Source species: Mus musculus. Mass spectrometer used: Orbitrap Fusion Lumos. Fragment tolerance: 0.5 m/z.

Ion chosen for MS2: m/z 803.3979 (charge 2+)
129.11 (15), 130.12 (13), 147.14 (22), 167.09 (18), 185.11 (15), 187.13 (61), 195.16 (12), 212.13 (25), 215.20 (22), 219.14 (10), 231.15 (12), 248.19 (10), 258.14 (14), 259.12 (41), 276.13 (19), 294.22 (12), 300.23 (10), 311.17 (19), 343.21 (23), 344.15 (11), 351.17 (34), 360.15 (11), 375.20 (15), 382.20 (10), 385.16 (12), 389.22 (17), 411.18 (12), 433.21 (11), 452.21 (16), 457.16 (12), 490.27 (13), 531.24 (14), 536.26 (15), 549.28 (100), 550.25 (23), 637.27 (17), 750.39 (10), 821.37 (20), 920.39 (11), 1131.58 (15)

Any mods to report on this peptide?
Yes. Modification(s): ammonia loss on the N-terminus and oxidation on M2.

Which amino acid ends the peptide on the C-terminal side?
Residue: lysine (K).

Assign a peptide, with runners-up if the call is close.
[-17.0265]-QM[+15.9949]TDPNVALTFLEK
Confidence in the match: 99%
Close rivals: none

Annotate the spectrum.
259.12 b2+, 147.14 y1+, 821.37 y7+, 276.13 y2+, 389.22 y3+, 637.27 y5+, 536.26 y4+, 129.11 y1-H2O+, 1131.58 y10+, 258.14 y2-H2O+, 457.16 b4-H2O+, 231.15 a2+, 411.18 y7++, 360.15 b3+, 920.39 y8+, 750.39 y6+